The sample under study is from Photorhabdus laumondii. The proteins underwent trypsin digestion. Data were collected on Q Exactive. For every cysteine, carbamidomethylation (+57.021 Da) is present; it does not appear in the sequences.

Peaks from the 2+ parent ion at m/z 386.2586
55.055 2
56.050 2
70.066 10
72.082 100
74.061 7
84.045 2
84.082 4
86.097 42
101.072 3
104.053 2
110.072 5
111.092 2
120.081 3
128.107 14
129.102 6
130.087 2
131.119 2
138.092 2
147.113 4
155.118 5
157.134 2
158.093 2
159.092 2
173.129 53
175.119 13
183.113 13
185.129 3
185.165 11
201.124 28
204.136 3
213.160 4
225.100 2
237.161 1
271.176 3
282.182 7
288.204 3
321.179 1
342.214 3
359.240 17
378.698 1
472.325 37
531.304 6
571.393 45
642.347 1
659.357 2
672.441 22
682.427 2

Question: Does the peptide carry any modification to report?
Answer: No reportable modification.

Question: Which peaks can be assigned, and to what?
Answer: 175.119 y1, 288.204 y2, 359.240 y3, 472.325 y4, 571.393 y5, 672.441 y6, 201.124 b2, 158.093 y1-NH3, 271.176 y2-NH3, 342.214 y3-NH3, 183.113 b2-H2O, 282.182 b3-H2O, 173.129 a2, 157.134 internal IA-CO, 185.129 internal IA, 185.165 internal VI-CO, 213.160 internal VI, 72.082 immonium V, 74.061 immonium T, 86.097 immonium L/I

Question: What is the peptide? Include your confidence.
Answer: VTVIALR, very high, 99%